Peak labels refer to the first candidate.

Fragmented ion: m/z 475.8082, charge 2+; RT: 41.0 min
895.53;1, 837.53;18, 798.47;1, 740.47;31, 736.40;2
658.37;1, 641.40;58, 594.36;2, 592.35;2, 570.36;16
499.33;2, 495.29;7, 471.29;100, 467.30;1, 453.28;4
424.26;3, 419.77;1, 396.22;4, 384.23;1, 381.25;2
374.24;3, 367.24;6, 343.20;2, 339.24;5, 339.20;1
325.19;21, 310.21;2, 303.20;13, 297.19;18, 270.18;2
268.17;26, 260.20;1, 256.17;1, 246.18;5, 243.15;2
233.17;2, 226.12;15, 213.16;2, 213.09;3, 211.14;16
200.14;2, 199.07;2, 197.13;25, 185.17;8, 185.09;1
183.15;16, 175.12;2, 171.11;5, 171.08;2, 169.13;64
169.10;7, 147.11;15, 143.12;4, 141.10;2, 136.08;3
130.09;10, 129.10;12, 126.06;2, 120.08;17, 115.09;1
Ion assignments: y1 +K (147.11); y2 +V (246.18); y3 +G (303.20); y4 +A (374.24); y5 +P (471.29); y6 +V (570.36); y7 +A (641.40); y8 +V (740.47); y9 +P (837.53); b2 +LP (211.14); b3 +V (310.21); b4 +A (381.25); y1-H2O (129.10); y1-NH3 (130.09); a2 (183.15); int PA-CO (141.10); int VA-CO (143.12); int PA (169.10); int PV-CO (169.13); int VA (171.11); int PV (197.13); int PAG (226.12); int PVA (268.17); int VAV (270.18); int VPAG (325.19); int AVPA (339.20); int PVAV (367.24)
Sequence: LPVAVPAGVK
Assignment confidence: firm, 99%
Calculated mass: 949.5961 Da | Precursor error: +6.1 ppm | Bond coverage: 9 of 9 | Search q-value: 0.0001 | Precursor neutral mass: 949.602 Da | Residues the ladder does not order: none

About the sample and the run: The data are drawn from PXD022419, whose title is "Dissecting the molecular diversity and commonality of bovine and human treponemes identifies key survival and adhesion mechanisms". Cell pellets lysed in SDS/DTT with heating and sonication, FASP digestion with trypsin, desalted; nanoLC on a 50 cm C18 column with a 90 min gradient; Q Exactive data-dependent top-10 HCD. Recorded for this sample: organism: Treponema sp. T19; material: cell pellet. Digestion protease: trypsin. Recorded on Q Exactive.